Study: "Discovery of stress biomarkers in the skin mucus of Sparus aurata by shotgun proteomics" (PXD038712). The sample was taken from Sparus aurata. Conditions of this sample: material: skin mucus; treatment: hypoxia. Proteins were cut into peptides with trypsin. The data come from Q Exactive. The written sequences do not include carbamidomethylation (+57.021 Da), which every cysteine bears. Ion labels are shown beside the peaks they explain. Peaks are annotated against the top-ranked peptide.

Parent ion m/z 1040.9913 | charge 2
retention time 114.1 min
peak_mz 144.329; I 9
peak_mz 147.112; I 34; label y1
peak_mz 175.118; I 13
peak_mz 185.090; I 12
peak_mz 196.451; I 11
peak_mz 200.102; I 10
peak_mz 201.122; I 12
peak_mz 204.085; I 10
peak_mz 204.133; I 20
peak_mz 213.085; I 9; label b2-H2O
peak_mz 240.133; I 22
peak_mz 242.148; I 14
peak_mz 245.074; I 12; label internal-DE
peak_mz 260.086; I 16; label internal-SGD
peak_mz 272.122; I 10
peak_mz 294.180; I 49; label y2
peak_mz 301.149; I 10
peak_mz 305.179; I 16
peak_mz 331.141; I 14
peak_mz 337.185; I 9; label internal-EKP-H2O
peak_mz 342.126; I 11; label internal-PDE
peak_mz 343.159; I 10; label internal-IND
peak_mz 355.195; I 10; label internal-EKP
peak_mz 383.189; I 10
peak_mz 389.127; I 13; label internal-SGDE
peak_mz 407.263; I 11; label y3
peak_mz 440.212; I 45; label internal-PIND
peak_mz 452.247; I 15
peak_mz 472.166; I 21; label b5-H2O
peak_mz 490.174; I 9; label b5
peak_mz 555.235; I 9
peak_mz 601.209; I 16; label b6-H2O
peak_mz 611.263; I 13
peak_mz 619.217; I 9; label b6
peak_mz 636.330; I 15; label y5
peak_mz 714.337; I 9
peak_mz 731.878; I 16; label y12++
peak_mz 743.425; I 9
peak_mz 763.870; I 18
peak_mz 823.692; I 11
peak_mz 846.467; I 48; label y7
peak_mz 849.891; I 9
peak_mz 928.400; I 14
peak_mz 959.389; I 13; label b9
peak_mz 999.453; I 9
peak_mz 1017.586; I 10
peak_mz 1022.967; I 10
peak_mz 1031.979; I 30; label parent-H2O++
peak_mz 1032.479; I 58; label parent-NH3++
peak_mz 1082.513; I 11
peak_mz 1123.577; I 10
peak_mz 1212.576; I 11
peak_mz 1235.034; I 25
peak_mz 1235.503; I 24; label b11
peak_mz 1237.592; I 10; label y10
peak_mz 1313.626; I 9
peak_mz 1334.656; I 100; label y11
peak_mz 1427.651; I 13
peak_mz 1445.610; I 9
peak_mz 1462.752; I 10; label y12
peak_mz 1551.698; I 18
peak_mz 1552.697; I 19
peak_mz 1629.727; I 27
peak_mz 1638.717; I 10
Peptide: ETSGDEKPDEFPINDIFK (very strong, 99%)
Modifications: none
Molecular formula: C92H137N21O34
Theoretical neutral mass: 2079.9637 Da
Error: +2.1 ppm
Bond coverage: 10 of 17
Source protein: Caspase-1 (casp1, A8E0J8)